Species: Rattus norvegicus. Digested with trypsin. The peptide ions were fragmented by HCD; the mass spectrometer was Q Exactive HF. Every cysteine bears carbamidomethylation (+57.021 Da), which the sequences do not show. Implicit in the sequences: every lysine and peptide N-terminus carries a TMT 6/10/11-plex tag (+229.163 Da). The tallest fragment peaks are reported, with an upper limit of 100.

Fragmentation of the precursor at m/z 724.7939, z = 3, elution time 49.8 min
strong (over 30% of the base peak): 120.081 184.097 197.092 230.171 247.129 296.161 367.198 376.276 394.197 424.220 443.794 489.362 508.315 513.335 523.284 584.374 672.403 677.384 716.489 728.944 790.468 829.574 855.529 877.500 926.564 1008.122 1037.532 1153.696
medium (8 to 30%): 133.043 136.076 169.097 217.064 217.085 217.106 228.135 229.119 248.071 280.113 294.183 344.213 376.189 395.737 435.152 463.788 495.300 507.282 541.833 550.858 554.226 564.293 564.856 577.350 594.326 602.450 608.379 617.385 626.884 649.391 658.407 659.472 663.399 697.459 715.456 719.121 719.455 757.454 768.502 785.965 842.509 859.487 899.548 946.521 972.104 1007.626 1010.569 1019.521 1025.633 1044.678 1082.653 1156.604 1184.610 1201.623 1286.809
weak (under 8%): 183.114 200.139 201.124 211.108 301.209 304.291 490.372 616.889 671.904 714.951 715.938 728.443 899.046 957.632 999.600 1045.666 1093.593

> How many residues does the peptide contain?
14 residues.

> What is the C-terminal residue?
Lysine, K.

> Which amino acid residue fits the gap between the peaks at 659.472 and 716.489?
The spacing comes out at 57.017. That corresponds to glycine (G), residue mass 57.021.

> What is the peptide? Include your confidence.
ALKDEISQLGGLLK, 0.99

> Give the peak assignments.
internal LGG 228.135, cleaved tag 230.171, b1 301.209, y1 376.276, b4^2+ 443.794, y2 489.362, b5^2+ 508.315, b6^2+ 564.856, y3 602.450, b7^2+ 608.379, y4 659.472, b8-H2O^2+ 663.399, b8^2+ 672.403, y5 716.489, p-NH3^3+ 719.121, p-NH3^3+ iso1 719.455, b9^2+ 728.944, b10^2+ 757.454, b11^2+ 785.965, y6 829.574, b12^2+ 842.509, b13^2+ 899.046, b13^2+ iso1 899.548, y7 957.632

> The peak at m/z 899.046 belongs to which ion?
Ion: b13^2+. m/z: 899.046. Corresponds to the first 13 residues (ALKDEISQLGGLL), charge 2+.

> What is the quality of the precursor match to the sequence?
Computed m/z 724.7905, giving +4.6 ppm error.

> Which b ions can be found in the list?
b1, b4, b5, b6, b7, b8, b9, b10, b11, b12 and b13.

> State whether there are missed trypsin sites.
The peptide has 1, after K3.